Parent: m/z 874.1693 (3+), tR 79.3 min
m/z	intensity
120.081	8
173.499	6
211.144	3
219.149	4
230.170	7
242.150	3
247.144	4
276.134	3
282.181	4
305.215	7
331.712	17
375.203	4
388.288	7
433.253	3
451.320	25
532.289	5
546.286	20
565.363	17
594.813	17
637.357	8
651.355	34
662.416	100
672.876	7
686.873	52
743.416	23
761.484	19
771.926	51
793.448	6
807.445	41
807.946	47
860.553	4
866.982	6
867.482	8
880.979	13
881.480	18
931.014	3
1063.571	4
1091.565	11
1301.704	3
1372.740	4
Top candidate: [TMTpro]-RSPESTEPLALGAFVVPNK[TMTpro]
Confidence: confident
Other possibilities: none
Formula: C106[13C]14H196N26[15N]4O34; Theoretical neutral mass: 2619.4881 Da; Explained intensity: 89%; Cleavages seen: 12 of 18; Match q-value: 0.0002; Measured neutral mass: 2619.486 Da
Explained peaks: 120.08 is imm. F | 211.14 is int(PL) | 219.15 is int(FV-CO) | 242.15 is int(ALG) | 247.14 is int(FV) | 276.13 is int(GAF) | 282.18 is int(PLA) | 305.22 is tag ion | 331.71 is y3 2+ | 375.20 is int(GAFV) | 451.32 is y1 | 546.29 is b7 2+ | 565.36 is y2 | 594.81 is b8 2+ | 651.36 is b9 2+ | 662.42 is y3 | 686.87 is b10 2+ | 743.42 is b11 2+ | 761.48 is y4 | 771.93 is b12 2+ | 807.45 is b13 2+ | 807.95 is b13 2+ isotope | 860.55 is y5 | 880.98 is b14 2+ | 881.48 is b14 2+ isotope | 1063.57 is a7 | 1091.57 is b7 | 1301.70 is b9 | 1372.74 is b10

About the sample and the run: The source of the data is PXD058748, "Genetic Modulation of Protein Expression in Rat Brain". The sample was prepared from Rattus norvegicus. Experimental condition: material: whole brain. The proteins underwent trypsin digestion. Spectra from Orbitrap Fusion, fragmentation method HCD.